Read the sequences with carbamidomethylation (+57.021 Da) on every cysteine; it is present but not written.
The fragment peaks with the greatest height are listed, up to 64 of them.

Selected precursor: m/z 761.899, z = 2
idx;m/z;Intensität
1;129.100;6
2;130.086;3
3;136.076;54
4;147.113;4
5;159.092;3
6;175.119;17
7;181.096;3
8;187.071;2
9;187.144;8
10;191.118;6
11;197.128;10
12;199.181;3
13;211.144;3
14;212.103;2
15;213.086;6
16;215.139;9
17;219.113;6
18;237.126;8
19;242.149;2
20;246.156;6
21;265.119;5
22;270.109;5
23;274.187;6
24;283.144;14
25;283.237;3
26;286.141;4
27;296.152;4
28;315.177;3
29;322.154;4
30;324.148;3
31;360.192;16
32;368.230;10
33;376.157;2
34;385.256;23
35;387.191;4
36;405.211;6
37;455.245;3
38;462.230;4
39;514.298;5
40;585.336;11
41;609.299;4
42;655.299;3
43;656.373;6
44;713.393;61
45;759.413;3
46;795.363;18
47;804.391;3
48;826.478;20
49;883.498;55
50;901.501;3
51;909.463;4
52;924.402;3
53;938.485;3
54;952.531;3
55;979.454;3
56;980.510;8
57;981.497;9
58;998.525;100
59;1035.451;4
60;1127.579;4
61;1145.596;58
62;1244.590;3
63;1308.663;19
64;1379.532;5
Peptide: LTYFN(deam)GIGAAEPLR
Confidence: 0.99
Theoretical neutral mass: 1521.7827 Da | Share of listed intensity explained: 74% | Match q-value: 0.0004 | Neutral mass: 1521.783 Da
Fragment assignments: 136.076 is imm. Y, 175.119 is y1, 187.144 is a2, 197.128 is b2-18, 211.144 is PL internal, 215.139 is b2, 242.149 is IGA internal, 265.119 is TY internal, 286.141 is N(deam)GI internal, 360.192 is b3-18, 368.230 is y3-17, 385.256 is y3, 514.298 is y4, 585.336 is y5, 656.373 is y6, 713.393 is y7, 826.478 is y8, 883.498 is y9, 980.510 is y10-18, 981.497 is y10-17, 998.525 is y10, 1127.579 is y11-18, 1145.596 is y11, 1308.663 is y12

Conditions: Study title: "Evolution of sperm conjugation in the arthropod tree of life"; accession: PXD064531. The study traces how sperm conjugation evolved across arthropods and uses comparative proteomics of spermatostyles (sperm conjugate structures) from true bugs to test for molecular convergence with beetles. Spermatostyles pooled from several males were prepared in two replicate samples per species, each split into four gel slices. Experimental condition: organism: Cuerna striata; material: spermatostyles (pooled from several males); extract: SDS-PAGE gel slice, in-gel tryptic digest; fraction: gel slice 3. Digestion protease: trypsin. Recorded on Orbitrap Fusion Lumos.